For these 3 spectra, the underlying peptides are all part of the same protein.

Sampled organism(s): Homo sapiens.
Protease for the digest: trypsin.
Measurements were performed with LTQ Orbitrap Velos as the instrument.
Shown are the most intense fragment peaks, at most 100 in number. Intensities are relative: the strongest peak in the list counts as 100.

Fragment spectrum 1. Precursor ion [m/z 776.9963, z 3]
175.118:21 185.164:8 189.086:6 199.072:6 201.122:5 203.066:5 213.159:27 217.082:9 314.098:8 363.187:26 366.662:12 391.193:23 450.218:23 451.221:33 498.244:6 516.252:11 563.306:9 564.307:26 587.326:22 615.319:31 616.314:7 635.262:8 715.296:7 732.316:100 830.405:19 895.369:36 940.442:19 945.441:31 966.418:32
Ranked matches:
* RQGSSVSQDSDSEAYPEDSER (confidence 0.99)
What each peak is:
y(1) 175.118
SE-CO internal 189.086
SE-H2O internal 199.072
DS internal 203.066
SE internal 217.082
y(6)^2+ 366.662
y(3) 391.193
b(5)-H2O 498.244
b(5) 516.252
a(6) 587.326
b(6) 615.319
y(5) 635.262
y(6)-NH3 715.296
y(6) 732.316
b(8) 830.405
y(7) 895.369
b(9) 945.441
y(8) 966.418

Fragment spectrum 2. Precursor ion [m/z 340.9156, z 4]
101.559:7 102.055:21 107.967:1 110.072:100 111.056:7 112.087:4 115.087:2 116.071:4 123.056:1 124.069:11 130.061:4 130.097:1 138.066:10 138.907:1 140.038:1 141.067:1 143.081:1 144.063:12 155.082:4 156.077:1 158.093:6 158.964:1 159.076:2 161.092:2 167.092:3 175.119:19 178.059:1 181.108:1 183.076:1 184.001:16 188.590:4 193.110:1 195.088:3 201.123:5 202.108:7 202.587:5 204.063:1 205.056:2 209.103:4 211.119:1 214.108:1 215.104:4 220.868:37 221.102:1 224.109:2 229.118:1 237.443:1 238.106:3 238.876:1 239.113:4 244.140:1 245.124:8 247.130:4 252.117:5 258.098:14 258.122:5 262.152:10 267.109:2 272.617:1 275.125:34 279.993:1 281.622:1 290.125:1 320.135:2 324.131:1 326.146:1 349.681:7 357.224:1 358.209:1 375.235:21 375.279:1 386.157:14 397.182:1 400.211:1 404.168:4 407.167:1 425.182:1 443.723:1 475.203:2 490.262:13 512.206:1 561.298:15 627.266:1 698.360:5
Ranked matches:
* HHEASTHADISR (confidence 0.99)
What each peak is:
Imm-E 102.055
Imm-H 110.072
Imm-R-NH3 112.087
b(2)^2+ 138.066
AS-H2O internal 141.067
y(1)-NH3 158.093
AS internal 159.076
y(1) 175.119
HA-CO internal 181.108
IS internal 201.123
b(3)^2+ 202.587
HA internal 209.103
TH-CO internal 211.119
TH-H2O internal 221.102
DI internal 229.118
b(4)^2+ 238.106
TH internal 239.113
y(2)-H2O 244.140
y(2)-NH3 245.124
a(2) 247.130
y(2) 262.152
HE internal 267.109
b(5)-H2O^2+ 272.617
b(2) 275.125
b(5)^2+ 281.622
HAD internal 324.131
STH internal 326.146
y(6)^2+ 349.681
y(3)-H2O 357.224
y(3)-NH3 358.209
y(3) 375.235
b(3)-H2O 386.157
ASTH internal 397.182
y(7)^2+ 400.211
b(3) 404.168
y(8)^2+ 443.723
b(4) 475.203
y(4) 490.262
y(5) 561.298
y(6) 698.360

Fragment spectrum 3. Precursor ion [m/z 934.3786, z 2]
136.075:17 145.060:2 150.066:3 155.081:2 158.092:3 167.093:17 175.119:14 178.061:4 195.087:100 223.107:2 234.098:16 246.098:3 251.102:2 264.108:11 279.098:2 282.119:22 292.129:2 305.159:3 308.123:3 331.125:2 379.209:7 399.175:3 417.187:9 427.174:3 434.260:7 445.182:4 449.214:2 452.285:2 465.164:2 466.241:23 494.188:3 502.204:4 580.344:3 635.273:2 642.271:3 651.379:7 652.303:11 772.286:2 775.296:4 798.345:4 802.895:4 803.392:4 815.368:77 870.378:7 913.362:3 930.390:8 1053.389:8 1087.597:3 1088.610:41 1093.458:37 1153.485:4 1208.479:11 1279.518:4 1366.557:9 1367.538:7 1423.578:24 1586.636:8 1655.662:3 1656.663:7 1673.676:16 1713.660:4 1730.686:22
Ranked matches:
* HGSYGSADYDYGESGFR (confidence 0.99)
What each peak is:
Imm-Y 136.075
GS internal 145.060
y(1)-NH3 158.092
a(2) 167.093
y(1) 175.119
b(2) 195.087
SY-CO internal 223.107
SY internal 251.102
b(3)-H2O 264.108
DY internal 279.098
b(3) 282.119
SGF internal 292.129
y(2)-NH3 305.159
GSY internal 308.123
GSAD internal 331.125
y(3) 379.209
a(4) 417.187
b(4)-H2O 427.174
b(4) 445.182
y(4)-NH3 449.214
ADYD internal 465.164
y(4) 466.241
b(5) 502.204
y(6)-NH3 635.273
y(6) 652.303
b(8) 775.296
y(7)-NH3 798.345
y(7) 815.368
y(8)-NH3 913.362
y(8) 930.390
b(10) 1053.389
y(9) 1093.458
y(10) 1208.479
y(11) 1279.518
y(12) 1366.557
y(13) 1423.578
y(14) 1586.636
y(15)-H2O 1655.662
y(15) 1673.676
y(16)-NH3 1713.660
y(16) 1730.686

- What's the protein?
  Filaggrin (FLG, P20930).